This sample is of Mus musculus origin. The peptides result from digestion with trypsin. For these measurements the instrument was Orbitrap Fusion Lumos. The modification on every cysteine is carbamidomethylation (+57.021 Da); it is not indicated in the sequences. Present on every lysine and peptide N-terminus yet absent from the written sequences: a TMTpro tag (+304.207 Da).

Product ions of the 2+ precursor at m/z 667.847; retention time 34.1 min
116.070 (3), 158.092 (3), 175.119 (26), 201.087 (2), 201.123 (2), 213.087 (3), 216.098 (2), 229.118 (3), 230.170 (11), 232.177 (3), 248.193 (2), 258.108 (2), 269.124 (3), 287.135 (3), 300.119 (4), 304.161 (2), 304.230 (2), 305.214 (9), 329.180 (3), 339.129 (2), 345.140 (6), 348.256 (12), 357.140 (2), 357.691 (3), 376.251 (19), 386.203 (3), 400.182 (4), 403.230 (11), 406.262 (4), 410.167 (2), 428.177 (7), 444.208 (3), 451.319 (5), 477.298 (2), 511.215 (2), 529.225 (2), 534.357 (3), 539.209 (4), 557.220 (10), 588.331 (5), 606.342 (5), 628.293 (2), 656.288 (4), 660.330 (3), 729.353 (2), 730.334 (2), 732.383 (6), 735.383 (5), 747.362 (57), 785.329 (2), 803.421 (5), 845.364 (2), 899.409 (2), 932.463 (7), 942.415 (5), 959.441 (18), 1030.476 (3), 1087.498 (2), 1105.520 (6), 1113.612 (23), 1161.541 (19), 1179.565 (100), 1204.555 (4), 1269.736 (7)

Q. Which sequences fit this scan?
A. APDSGAEVER 0.99

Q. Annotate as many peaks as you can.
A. y7 = 747.362, y1 = 175.119, b1 = 376.251, y9 = 959.441, a1 = 348.256, y3 = 403.230, int(PDSGAE) = 557.220, cleaved tag = 305.214, b7 = 932.463, int(PDSGA) = 428.177, b5 = 732.383, int(SGAE) = 345.140, b6 = 803.421, b3 = 588.331, y9-NH3 = 942.415, int(PDS) = 300.119, y1-NH3 = 158.092, y6 = 660.330, y3-NH3 = 386.203, y2-NH3 = 287.135, y2 = 304.161, int(PDSG) = 357.140, y7-H2O = 729.353, y8-NH3 = 845.364, int(GAE) = 258.108, int(SGA) = 216.098, y7-NH3 = 730.334